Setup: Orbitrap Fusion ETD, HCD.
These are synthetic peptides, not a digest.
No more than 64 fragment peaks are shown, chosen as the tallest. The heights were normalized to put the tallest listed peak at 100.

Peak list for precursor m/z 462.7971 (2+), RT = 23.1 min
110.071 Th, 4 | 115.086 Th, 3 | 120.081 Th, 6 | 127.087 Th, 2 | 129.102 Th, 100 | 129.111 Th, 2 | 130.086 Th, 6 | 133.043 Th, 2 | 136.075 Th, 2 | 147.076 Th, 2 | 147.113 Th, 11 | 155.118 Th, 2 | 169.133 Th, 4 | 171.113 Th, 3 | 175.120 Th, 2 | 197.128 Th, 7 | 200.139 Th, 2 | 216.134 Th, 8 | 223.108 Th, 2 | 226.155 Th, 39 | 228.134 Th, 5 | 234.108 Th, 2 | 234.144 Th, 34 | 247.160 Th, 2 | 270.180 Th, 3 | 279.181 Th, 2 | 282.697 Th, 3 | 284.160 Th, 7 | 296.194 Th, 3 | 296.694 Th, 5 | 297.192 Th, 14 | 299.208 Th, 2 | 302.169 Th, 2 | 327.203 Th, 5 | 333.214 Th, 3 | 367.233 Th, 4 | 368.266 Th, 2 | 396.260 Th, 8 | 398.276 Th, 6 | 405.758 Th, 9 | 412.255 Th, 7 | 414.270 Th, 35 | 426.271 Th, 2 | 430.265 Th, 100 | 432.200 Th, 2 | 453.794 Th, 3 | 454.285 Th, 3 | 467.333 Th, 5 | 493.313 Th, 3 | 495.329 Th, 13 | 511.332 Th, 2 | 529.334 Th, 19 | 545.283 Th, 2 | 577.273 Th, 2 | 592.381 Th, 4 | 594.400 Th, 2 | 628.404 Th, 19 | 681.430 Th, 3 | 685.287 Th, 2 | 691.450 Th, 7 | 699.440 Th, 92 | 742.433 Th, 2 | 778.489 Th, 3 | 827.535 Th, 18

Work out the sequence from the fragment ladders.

The precursor sits at m/z 462.7971 with charge 2+, so the neutral mass is 923.580 Da.

Reading from the C-terminal end, the y series starts at water plus a proton (19.018):
y1 147.113: +128.095 = K
y2 234.144: +87.031 = S
y3 333.214: +99.070 = V
y4 430.265: +97.051 = P
y5 529.334: +99.069 = V
y6 628.404: +99.070 = V
y7 699.440: +71.036 = A
y8 827.535: +128.095 = K
How far from the last y ion to MH+? 97.05 = P

b series, N-terminal residue first, counted from a proton (1.007):
b2 226.155: +225.148 = a mass that would fit K + P
b3 297.192: +71.037 = A
b4 396.260: +99.068 = V
b5 495.329: +99.069 = V
b6 592.381: +97.052 = P
b7 691.450: +99.069 = V
b8 778.489: +87.039 = S
The last b ion falls 128.09 short of MH+ minus water, which corresponds to K

This spectrum was matched to PKAVVPVSK, which has a computed mass of 923.580 Da.

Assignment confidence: very high
Peak identities:
  129.102 y1-H2O
  130.086 y1-NH3
  147.113 y1
  169.133 internal-VP-CO
  171.113 internal-AV
  197.128 internal-VP
  200.139 internal-KA
  216.134 y2-H2O
  226.155 b2
  234.144 y2
  270.180 internal-AVV
  279.181 b3-H2O
  284.160 internal-PVS
  296.194 internal-VVP
  296.694 b6++
  297.192 b3
  299.208 internal-KAV
  333.214 y3
  367.233 internal-AVVP
  368.266 a4
  396.260 b4
  398.276 internal-KAVV
  405.758 y8-NH3++
  412.255 y4-H2O
  414.270 y8++
  430.265 y4
  453.794 precursor-H2O++
  454.285 precursor-NH3++
  467.333 a5
  495.329 b5
  529.334 y5
  592.381 b6
  628.404 y6
  681.430 y7-H2O
  691.450 b7
  699.440 y7
  778.489 b8
  827.535 y8